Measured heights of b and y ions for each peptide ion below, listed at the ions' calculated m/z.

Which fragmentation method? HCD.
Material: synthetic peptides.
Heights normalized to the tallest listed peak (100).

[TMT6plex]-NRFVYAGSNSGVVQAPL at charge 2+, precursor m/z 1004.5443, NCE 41
[229.155,100.0] "y2";
[300.192,6.0] "y3";
[344.213,5.0] "b1";
[500.314,11.0] "b2";
[562.806,9.0] "b8^2";
[619.828,30.0] "b9^2";
[647.383,5.0] "b3";
[663.344,34.0] "b10^2";
[691.854,84.0] "b11^2";
[741.389,16.0] "b12^2";
[746.451,6.0] "b4";
[790.923,7.0] "b13^2";
[909.514,5.0] "b5";
[980.552,7.0] "b6";
[1238.648,6.0] "b9";
[1382.701,19.0] "b11";
[1481.770,5.0] "b12"

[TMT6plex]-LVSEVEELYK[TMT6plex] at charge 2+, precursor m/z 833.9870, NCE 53
[343.254,100.0] "b1";
[376.276,24.0] "y1";
[442.323,39.0] "b2";
[529.355,26.0] "b3";
[539.339,10.0] "y2";
[652.423,4.0] "y3";
[658.397,36.0] "b4";
[757.466,8.0] "b5";
[886.508,9.0] "b6";
[1015.551,2.0] "b7"

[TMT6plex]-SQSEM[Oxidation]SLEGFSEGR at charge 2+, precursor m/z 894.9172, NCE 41
[175.119,49.0] "y1";
[232.140,100.0] "y2";
[317.202,64.0] "b1";
[361.183,15.0] "y3";
[445.261,48.0] "b2";
[448.215,17.0] "y4";
[532.293,37.0] "b3";
[595.283,8.0] "y5";
[629.274,1.0] "y11^2";
[652.305,74.0] "y6";
[661.335,55.0] "b4";
[781.348,11.0] "y7";
[808.371,4.0] "b5";
[894.432,24.0] "y8";
[981.464,20.0] "y9";
[1194.551,5.0] "b9"

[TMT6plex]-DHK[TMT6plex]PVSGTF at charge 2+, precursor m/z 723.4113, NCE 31
[267.134,7.0] "y2";
[345.197,96.0] "b1";
[468.787,11.0] "b4^2";
[482.256,27.0] "b2";
[518.321,100.0] "b5^2";
[551.316,7.0] "y8^2";
[561.837,53.0] "b6^2";
[590.348,34.0] "b7^2";
[607.309,45.0] "y6";
[640.872,69.0] "b8^2";
[839.514,62.0] "b3";
[964.567,54.0] "y7";
[1035.635,6.0] "b5";
[1101.625,97.0] "y8"

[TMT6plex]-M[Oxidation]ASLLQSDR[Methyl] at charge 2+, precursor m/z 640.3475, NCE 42
[189.135,100.0] "y1";
[304.162,5.0] "y2";
[377.206,4.0] "b1";
[391.194,4.0] "y3";
[448.243,1.0] "b2";
[519.252,4.0] "y4";
[535.275,4.0] "b3";
[632.336,4.0] "y5";
[648.359,4.0] "b4";
[745.420,6.0] "y6";
[761.443,1.0] "b5";
[832.452,6.0] "y7";
[903.489,14.0] "y8"

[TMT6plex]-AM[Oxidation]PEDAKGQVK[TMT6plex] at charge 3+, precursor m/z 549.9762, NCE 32
[301.207,4.0] "b1";
[302.205,2.0] "y3^2";
[376.276,47.0] "y1";
[394.763,25.0] "y5^2";
[430.282,55.0] "y6^2";
[448.243,22.0] "b2";
[475.344,43.0] "y2";
[487.795,5.0] "y7^2";
[523.263,12.0] "b8^2";
[545.295,6.0] "b3";
[587.292,9.0] "b9^2";
[600.843,4.0] "y9^2";
[603.403,21.0] "y3";
[636.826,4.0] "b10^2";
[660.424,100.0] "y4";
[674.338,9.0] "b4";
[788.519,4.0] "y5";
[789.365,39.0] "b5";
[860.402,34.0] "b6";
[988.497,3.0] "b7"

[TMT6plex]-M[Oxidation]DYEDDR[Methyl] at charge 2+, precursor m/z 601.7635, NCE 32
[189.135,40.0] "y1";
[304.162,100.0] "y2";
[377.206,1.0] "b1";
[419.188,5.0] "y3";
[492.233,7.0] "b2";
[655.296,2.0] "b3";
[711.294,14.0] "y5";
[784.339,4.0] "b4";
[826.321,6.0] "y6";
[899.365,22.0] "b5";
[1014.392,9.0] "b6"

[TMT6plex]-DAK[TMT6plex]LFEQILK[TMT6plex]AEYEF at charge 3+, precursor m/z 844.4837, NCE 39
[166.086,6.0] "y1";
[345.197,39.0] "b1";
[387.250,24.0] "b3^2";
[416.234,11.0] "b2";
[443.792,31.0] "b4^2";
[517.326,30.0] "b5^2";
[581.847,61.0] "b6^2";
[645.877,100.0] "b7^2";
[702.419,33.0] "b8^2";
[758.961,15.0] "b9^2";
[773.492,11.0] "b3";
[886.576,8.0] "b4";
[937.590,3.0] "b10^2";
[973.108,3.0] "b11^2";
[1015.530,10.0] "y6";
[1033.645,5.0] "b5";
[1037.629,3.0] "b12^2";
[1094.127,3.0] "y14^2";
[1128.614,11.0] "y7";
[1162.687,9.0] "b6";
[1241.698,4.0] "y8";
[1290.746,8.0] "b7";
[1403.830,4.0] "b8";
[1516.914,3.0] "b9"

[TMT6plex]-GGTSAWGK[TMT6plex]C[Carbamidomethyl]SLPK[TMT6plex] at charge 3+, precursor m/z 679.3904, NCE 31
[287.192,5.0] "b1";
[344.213,3.0] "b2";
[376.276,32.0] "y1";
[445.261,7.0] "b3";
[473.328,100.0] "y2";
[532.293,8.0] "b4";
[595.870,12.0] "y6^2";
[602.348,35.0] "b8^2";
[603.330,21.0] "b5";
[624.381,28.0] "y7^2";
[682.363,18.0] "b9^2";
[717.421,23.0] "y8^2";
[725.879,40.0] "b10^2";
[752.939,8.0] "y9^2";
[782.421,83.0] "b11^2";
[789.409,14.0] "b6";
[796.455,11.0] "y10^2";
[833.475,21.0] "y5";
[846.431,8.0] "b7";
[846.979,8.0] "y11^2";
[875.490,9.0] "y12^2";
[1203.689,16.0] "b8";
[1563.835,5.0] "b11"

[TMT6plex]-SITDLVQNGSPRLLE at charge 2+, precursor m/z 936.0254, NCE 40
[148.060,2.0] "y1";
[261.145,2.0] "y2";
[317.202,44.0] "b1";
[430.286,19.0] "b2";
[530.330,2.0] "y4";
[531.334,9.0] "b3";
[627.382,16.0] "y5";
[646.361,87.0] "b4";
[714.414,4.0] "y6";
[749.415,2.0] "b12^2";
[759.445,34.0] "b5";
[771.436,100.0] "y7";
[858.513,20.0] "b6";
[885.479,2.0] "y8";
[986.572,7.0] "b7";
[1013.537,1.0] "y9";
[1100.615,1.0] "b8";
[1112.606,1.0] "y10";
[1225.690,5.0] "y11";
[1441.765,1.0] "y13"

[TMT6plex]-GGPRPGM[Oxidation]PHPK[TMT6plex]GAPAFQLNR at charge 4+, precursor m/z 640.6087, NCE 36
[175.119,23.6] "y1";
[287.192,4.2] "b1";
[289.162,2.8] "y2";
[299.187,15.3] "b4^2";
[344.213,4.2] "b2";
[376.224,2.8] "b6^2";
[402.246,2.8] "y3";
[423.235,1.4] "y7^2";
[449.742,5.6] "b7^2";
[522.302,5.6] "y12^3";
[529.638,2.8] "b11^3";
[530.305,4.2] "y4";
[548.645,1.4] "b12^3";
[554.653,2.8] "y13^3";
[566.798,18.1] "b9^2";
[572.324,9.7] "b13^3";
[597.367,2.8] "b4";
[628.354,6.9] "b15^3";
[665.893,1.4] "y10^2";
[677.373,13.9] "y5";
[714.420,100.0] "y11^2";
[720.063,8.3] "b17^3";
[748.410,4.2] "y6";
[757.758,2.8] "b18^3";
[782.949,2.8] "y12^2";
[795.772,11.1] "b19^3";
[831.476,25.0] "y13^2";
[845.463,26.4] "y7";
[916.500,4.2] "y8";
[973.521,15.3] "y9";
[982.030,2.8] "y16^2";
[1132.588,2.8] "b9";
[1427.832,2.8] "y11"